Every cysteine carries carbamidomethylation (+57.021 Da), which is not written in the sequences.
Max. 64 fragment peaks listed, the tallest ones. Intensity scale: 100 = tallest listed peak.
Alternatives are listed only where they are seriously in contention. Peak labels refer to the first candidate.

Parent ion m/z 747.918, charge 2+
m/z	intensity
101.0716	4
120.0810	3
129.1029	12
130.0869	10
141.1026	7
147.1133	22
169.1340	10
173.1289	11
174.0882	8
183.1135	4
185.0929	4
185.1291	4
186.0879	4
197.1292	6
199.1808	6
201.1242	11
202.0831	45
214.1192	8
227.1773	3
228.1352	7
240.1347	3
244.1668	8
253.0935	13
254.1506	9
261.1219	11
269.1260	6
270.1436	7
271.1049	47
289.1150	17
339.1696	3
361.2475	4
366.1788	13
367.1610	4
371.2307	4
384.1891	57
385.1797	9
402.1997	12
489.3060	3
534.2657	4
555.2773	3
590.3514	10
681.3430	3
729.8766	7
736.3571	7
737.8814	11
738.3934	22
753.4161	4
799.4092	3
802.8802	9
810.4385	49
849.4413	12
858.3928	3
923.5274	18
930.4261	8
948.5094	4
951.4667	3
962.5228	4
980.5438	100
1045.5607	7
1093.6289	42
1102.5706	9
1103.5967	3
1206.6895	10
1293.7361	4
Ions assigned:
mz,ion
980.5438,y9
384.1891,b4-H2O
810.4385,y7
271.1049,b3-H2O
202.0831,b2
1093.6289,y10
147.1133,y1
923.5274,y8
289.1150,b3
402.1997,b4
129.1029,y1-H2O
261.1219,a3
201.1242,internal SL
173.1289,internal SL-CO
590.3514,y5
130.0869,y1-NH3
174.0882,a2
228.1352,internal GLG
199.1808,internal LI-CO
753.4161,y6
183.1135,internal SL-H2O
361.2475,y3
371.2307,internal SLIG
101.0716,immonium Q
1293.7361,y12
489.3060,y4
555.2773,b6-NH3
227.1773,internal LI
Best match: NSSLIGLGYTQTLK (near certain, 99%)
Modified residues: none; Molecular formula: C66H111N17O22; Monoisotopic mass: 1493.8090 Da; Share of listed intensity explained: 68%; Bond coverage: 11 of 13; Measured neutral mass: 1493.821 Da; Stretches of unproven order: N1-S2, T12-L13

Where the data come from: Biological source: Homo sapiens. The sample: material: colorectal tissue, microdissected cells (FFPE); clinical group: cancer. Note that fragmentation was by HCD.